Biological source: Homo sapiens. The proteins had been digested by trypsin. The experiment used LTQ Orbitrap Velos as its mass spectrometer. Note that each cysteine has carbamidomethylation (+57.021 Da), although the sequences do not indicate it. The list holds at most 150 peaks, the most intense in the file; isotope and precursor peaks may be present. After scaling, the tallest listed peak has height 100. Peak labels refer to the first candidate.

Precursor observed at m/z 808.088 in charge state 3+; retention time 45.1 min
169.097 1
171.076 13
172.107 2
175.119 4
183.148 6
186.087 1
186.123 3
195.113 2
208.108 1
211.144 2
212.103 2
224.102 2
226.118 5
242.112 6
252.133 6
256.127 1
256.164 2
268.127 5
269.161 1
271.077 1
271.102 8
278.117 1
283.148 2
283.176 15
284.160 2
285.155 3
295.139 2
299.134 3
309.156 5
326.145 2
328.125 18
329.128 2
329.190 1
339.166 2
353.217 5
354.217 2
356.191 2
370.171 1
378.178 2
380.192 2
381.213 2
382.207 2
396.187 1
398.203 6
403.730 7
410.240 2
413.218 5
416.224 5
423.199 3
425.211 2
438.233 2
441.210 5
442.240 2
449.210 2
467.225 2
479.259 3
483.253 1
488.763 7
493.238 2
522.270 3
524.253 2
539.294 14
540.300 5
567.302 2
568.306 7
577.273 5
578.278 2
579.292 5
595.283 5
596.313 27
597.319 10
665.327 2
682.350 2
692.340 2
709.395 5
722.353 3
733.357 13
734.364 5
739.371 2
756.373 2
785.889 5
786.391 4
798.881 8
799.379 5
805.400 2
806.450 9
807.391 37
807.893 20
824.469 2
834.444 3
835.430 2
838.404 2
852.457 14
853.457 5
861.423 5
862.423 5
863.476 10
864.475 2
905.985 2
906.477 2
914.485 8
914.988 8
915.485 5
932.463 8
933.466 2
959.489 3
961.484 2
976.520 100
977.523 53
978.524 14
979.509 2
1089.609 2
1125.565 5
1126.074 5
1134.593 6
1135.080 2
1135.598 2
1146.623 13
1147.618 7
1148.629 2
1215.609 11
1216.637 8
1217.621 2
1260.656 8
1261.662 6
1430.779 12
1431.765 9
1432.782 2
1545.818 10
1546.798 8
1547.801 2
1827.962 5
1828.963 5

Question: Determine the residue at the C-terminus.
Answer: R = arginine.

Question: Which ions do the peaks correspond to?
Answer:
169.097 int(AP)
171.076 int(P(+15.99)G)
175.119 y1
183.148 int(PI-CO)
186.123 int(GK)
195.113 int(PP)
211.144 int(PI)
224.102 int(PGS-H2O)
226.118 int(GAP)
242.112 int(PGS)
252.133 b3
268.127 int(P(+15.99)GP)
283.176 int(PGK)
284.160 int(GLP(+15.99))
285.155 int(GLN)
309.156 b4
329.190 y3
339.166 int(PPGS)
370.171 int(PGSAG)
378.178 b5-H2O
381.213 int(LP(+15.99)GP)
396.187 b5
398.203 int(PGKD)
403.730 y8^2+
425.211 y4-NH3
438.233 int(P(+15.99)GPIG)
441.210 int(PGSAGA)
442.240 y4
449.210 b6-H2O
467.225 b6
488.763 y10^2+
522.270 y5-NH3
524.253 b7
539.294 y5
540.300 y5 iso1
568.306 int(PGKDGL)
577.273 b8-H2O
578.278 b8-H2O iso1
579.292 y6-NH3
595.283 b8
596.313 y6
597.319 y6 iso1
692.340 b9
709.395 y7
806.450 y8
863.476 y9
864.475 y9 iso1
905.985 y19-NH3^2+
914.485 y19^2+
914.988 y19^2+ iso1
915.485 y19^2+ iso2
959.489 y10-NH3
976.520 y10
977.523 y10 iso1
978.524 y10 iso2
1089.609 y11
1125.565 y25-H2O^2+
1126.074 y25-H2O^2+ iso1
1134.593 y25^2+
1146.623 y12
1147.618 y12 iso1
1148.629 y12 iso2
1260.656 y13
1261.662 y13 iso1
1430.779 y15
1545.818 y16
1827.962 y19
1828.963 y19 iso1

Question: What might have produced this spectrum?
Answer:
1. GPPGSAGAPGKDGLNGLP(+15.99)GPIGPP(+15.99)GPR, 0.90

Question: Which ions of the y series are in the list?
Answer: y1, y3, y4, y5, y6, y7, y8, y9, y10, y11, y12, y13, y15, y16, y19 and y25.

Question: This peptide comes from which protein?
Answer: Collagen alpha-1(I) chain (COL1A1, P02452), residues 1142 to 1168.

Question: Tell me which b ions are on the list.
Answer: b3, b4, b5, b6, b7, b8 and b9.